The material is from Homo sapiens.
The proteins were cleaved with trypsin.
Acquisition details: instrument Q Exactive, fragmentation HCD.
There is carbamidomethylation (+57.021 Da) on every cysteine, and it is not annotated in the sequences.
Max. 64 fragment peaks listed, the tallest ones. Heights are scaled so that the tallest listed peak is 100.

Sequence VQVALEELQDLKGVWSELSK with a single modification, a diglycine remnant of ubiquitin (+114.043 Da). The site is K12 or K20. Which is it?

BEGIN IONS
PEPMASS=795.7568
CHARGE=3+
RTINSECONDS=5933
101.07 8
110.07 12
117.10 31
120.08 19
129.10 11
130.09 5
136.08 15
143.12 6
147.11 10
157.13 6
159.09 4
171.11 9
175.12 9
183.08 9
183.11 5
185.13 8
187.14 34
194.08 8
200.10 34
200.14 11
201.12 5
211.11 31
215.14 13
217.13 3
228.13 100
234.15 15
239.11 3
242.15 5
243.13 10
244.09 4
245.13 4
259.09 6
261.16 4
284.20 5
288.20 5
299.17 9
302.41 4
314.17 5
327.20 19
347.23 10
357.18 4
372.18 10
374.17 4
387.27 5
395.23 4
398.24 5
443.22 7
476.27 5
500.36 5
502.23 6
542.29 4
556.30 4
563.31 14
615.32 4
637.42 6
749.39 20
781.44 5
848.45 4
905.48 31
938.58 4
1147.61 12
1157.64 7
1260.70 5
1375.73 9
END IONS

K12 is the modified position, so the peptide reads VQVALEELQDLK[+114.0429]GVWSELSK. ion(s): y2+ at 234.15, y6+ at 749.39 and y8+ at 905.48 | fits: K12 | does not fit: K20.

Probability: 0.90
Ions assigned:
- Imm-Q, 101.07
- y1-H2O+, 129.10
- y1-NH3+, 130.09
- internal VA-CO, 143.12
- y1+, 147.11
- internal AL-CO, 157.13
- Imm-W, 159.09
- internal VA, 171.11
- internal LS-H2O, 183.11
- internal AL, 185.13
- a2+, 200.14
- internal LS, 201.12
- b2-NH3+, 211.11
- internal LE-CO, 215.14
- b2+, 228.13
- y2+, 234.15
- internal LQ, 242.15
- internal LE, 243.13
- internal QD, 244.09
- internal EE, 259.09
- internal VAL, 284.20
- internal QVA, 299.17
- internal ALE, 314.17
- b3+, 327.20
- y3+, 347.23
- internal LQD, 357.18
- internal LEE, 372.18
- b4+, 398.24
- internal ALEE, 443.22
- y4+, 476.27
- internal VWSE, 502.23
- y5+, 563.31
- y6+, 749.39
- y7+, 848.45
- y8+, 905.48
- y9+, 1147.61
- y10+, 1260.70
- y11+, 1375.73